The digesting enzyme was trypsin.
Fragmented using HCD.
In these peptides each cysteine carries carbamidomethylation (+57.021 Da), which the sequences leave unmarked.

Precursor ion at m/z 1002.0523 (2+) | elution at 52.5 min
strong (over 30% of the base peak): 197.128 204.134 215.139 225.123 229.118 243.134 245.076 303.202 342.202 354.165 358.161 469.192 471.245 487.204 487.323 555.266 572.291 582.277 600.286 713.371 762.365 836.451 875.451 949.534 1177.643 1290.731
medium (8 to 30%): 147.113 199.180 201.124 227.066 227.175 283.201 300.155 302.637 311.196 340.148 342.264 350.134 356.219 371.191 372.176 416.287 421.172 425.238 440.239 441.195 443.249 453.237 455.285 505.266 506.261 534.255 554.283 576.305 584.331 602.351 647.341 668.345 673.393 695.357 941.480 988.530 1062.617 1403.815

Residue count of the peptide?
The peptide is 18 residues long.

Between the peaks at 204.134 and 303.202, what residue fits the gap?
The two peaks differ by 99.068; this matches valine (V), residue mass 99.068.

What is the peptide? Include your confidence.
ELEDLIIDLIYADAIVGK 99%

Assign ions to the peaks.
y1 (147.113), y2 (204.134), y3 (303.202), y4 (416.287), y5 (487.323), y6 (602.351), y7 (673.393), y8 (836.451), y9 (949.534), y10 (1062.617), y11 (1177.643), y12 (1290.731), y13 (1403.815), b2 (243.134), b3 (372.176), b4 (487.204), b5 (600.286), b6 (713.371), b8 (941.480), b2-H2O (225.123), b3-H2O (354.165), b4-H2O (469.192), b5-H2O (582.277), b6-H2O (695.357), a2 (215.139), a5 (572.291), int LI-CO (199.180), int DL-CO (201.124), int ED-H2O (227.066), int LI (227.175), int DL (229.118), int ED (245.076), int DAI (300.155), int LED-H2O (340.148), int DLI (342.202), int YAD (350.134), int LED (358.161), int ADAI (371.191), int YADA (421.172), int DLII (455.285), int LEDL (471.245), int DLIY (505.266)

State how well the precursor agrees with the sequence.
From the calculated m/z, 1002.0510, an error of +1.3 ppm follows.